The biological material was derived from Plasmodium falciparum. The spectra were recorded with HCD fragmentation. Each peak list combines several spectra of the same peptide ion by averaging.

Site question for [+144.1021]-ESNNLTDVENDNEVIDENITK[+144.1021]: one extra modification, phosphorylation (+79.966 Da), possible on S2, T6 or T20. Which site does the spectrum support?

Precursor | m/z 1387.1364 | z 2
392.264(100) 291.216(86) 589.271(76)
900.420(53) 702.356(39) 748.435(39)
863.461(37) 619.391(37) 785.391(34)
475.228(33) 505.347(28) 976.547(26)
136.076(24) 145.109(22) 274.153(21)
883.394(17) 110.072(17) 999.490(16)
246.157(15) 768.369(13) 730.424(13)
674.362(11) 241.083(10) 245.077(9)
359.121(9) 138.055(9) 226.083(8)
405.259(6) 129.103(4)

It is T6, and not S2, that fits b3 at 475.228, b4 at 589.271 and b5 at 702.356. For y2 at 392.264, y5 at 748.435 and y6 at 863.461, T6 gives a match and placement on T20 gives none. T6 is the site: [+144.1021]-ESNNLT[+79.9663]DVENDNEVIDENITK[+144.1021].

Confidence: confident
Marked peaks: y2 = 392.26; y1 = 291.22; b4 = 589.27; b7-H3PO4 = 900.42; b5 = 702.36; y5 = 748.44; y6 = 863.46; y4 = 619.39; b6-H3PO4 = 785.39; b3 = 475.23; y3 = 505.35; y7 = 976.55; tag ion = 145.11; b1 = 274.15; b8-H3PO4 = 999.49; a1 = 246.16; y5-H2O = 730.42; a5 = 674.36; internal-DE = 245.08; internal-END = 359.12